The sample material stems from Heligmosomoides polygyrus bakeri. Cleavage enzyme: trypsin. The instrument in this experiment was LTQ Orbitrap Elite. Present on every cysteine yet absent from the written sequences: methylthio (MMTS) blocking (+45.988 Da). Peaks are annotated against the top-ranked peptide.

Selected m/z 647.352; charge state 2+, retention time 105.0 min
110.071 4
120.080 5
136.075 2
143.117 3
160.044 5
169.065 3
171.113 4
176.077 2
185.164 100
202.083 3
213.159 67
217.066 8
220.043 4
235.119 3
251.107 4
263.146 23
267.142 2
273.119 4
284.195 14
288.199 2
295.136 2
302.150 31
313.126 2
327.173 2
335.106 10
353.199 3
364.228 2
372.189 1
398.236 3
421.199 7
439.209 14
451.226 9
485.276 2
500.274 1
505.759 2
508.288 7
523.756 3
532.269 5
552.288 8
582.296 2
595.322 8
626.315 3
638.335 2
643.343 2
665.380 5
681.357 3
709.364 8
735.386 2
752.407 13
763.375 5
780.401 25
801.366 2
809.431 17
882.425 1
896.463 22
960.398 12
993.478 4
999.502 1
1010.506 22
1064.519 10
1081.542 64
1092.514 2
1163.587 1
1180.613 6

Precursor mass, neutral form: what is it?
1292.689 Da; that is (m/z − 1.00728) times 2.

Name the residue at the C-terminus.
Tryptophan (W)

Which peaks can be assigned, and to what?
302.150 y2+ | 439.209 y3+ | 552.288 y4+ | 665.380 y5+ | 752.407 y6+ | 809.431 y7+ | 896.463 y8+ | 1010.506 y9+ | 505.759 y9++ | 1081.542 y10+ | 1180.613 y11+ | 213.159 b2+ | 284.195 b3+ | 398.236 b4+ | 485.276 b5+ | 421.199 y3-H2O+ | 993.478 y9-NH3+ | 1064.519 y10-NH3+ | 532.269 y10-H2O++ | 1163.587 y11-NH3+ | 582.296 y11-NH3++ | 185.164 a2+ | 143.117 internal VA-CO | 171.113 internal VA | 202.083 internal NS | 235.119 internal HP | 273.119 internal ANS | 372.189 internal VANS | 110.071 immonium H

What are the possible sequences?
#1 IVANSGSILHPW, 0.99